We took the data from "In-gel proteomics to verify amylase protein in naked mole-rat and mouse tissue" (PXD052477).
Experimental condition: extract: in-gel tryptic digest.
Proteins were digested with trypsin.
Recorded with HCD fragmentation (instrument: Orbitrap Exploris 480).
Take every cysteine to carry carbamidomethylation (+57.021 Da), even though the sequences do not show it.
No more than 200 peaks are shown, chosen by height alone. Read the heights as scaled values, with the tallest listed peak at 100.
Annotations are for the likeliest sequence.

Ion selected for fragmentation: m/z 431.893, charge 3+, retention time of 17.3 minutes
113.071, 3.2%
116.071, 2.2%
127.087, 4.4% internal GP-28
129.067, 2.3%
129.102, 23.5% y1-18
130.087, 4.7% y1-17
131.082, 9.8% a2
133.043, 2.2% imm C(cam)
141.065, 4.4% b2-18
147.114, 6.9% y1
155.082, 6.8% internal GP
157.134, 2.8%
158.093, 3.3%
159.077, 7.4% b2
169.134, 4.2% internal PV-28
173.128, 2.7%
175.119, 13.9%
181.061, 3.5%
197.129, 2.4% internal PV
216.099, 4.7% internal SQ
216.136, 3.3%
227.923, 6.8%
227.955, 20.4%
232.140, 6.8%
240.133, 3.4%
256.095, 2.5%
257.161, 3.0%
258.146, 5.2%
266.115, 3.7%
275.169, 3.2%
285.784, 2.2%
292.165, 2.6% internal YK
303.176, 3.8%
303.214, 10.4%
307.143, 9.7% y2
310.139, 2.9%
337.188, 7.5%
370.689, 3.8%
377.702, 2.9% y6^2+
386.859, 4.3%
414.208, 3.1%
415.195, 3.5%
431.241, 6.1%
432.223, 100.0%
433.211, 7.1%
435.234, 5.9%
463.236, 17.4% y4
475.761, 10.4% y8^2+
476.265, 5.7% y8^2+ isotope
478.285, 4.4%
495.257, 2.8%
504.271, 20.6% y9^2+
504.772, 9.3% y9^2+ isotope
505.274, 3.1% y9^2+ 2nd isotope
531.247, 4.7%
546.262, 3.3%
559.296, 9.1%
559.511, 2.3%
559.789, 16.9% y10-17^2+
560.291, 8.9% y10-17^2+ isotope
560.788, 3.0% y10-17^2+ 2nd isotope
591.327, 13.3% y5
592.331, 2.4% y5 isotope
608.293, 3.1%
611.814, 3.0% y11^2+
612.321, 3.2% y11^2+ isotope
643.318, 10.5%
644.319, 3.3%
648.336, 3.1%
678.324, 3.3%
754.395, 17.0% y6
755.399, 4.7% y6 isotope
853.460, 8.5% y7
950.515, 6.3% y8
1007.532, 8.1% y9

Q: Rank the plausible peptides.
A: ASQGPVYKGVCK (99%)

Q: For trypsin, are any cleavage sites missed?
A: 1, namely after K8.

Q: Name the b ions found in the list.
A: b2.

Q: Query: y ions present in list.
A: y1, y2, y4, y5, y6, y7, y8, y9 and y11.

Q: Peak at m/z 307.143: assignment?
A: The signal at m/z 307.143 corresponds to y2, namely the last 2 residues (CK), charge 1+.